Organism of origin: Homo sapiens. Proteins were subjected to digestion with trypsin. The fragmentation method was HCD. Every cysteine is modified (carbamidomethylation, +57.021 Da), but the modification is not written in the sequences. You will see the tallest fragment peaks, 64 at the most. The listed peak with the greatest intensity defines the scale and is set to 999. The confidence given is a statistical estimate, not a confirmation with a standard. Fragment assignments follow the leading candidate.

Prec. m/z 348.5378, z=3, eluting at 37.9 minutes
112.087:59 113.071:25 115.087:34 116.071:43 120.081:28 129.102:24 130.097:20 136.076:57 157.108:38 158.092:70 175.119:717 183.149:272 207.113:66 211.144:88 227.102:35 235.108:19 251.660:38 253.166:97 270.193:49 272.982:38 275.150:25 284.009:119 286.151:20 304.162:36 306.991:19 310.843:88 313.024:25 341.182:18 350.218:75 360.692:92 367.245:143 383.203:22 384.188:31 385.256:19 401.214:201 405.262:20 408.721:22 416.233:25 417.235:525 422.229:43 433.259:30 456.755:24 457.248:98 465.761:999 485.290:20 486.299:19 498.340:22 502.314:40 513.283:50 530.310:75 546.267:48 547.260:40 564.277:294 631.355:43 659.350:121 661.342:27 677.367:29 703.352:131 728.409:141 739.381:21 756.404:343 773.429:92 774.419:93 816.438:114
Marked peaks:
  175.12 y1
  304.16 y2
  401.21 y3
  564.28 y4
  360.69 y5++
  417.24 y6++
  465.76 y7++
  310.84 y7+++
  211.14 b2
  157.11 y1-H2O
  158.09 y1-NH3
  286.15 y2-H2O
  383.20 y3-H2O
  384.19 y3-NH3
  546.27 y4-H2O
  703.35 y5-NH3
  816.44 y6-NH3
  408.72 y6-NH3++
  456.76 y7-H2O++
  457.25 y7-NH3++
  183.15 a2
  227.10 int. PE
  270.19 int. LR
  367.25 int. PLR
  530.31 int. PLRY
  756.40 int. PLRYPE
  112.09 imm. R-NH3
  136.08 imm. Y
Proposed sequence: LPLRYPER
ID confidence: 99%
PTMs: none
Molecular formula: C48H78N14O12
Mass error: -0.8 ppm
Explained intensity: 74%
Protein match: Alpha-S1-casein (CSN1S1, P47710)